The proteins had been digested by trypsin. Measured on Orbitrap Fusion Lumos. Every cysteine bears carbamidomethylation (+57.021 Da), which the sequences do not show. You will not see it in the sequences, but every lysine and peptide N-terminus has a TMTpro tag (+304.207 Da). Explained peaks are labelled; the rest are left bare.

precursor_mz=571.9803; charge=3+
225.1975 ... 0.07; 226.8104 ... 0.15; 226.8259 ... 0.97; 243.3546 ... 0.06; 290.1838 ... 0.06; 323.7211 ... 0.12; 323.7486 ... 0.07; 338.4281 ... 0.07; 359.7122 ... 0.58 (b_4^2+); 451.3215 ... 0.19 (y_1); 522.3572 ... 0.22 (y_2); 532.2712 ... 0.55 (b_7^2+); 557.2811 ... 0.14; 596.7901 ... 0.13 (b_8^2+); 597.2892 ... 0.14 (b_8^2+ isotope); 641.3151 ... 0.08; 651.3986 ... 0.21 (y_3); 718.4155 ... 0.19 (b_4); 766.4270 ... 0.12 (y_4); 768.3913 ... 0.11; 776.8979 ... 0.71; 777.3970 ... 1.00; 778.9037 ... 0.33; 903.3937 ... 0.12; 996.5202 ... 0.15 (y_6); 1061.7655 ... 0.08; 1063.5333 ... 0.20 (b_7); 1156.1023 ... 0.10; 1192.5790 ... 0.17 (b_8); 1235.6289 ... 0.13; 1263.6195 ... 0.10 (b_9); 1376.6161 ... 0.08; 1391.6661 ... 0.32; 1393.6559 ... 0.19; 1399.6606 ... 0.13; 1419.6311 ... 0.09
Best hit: RAADTEDEAK - 0.99
Theoretical neutral mass: 1712.9190 Da
Precursor mass error: +0.0 ppm
Intensity explained: 36%
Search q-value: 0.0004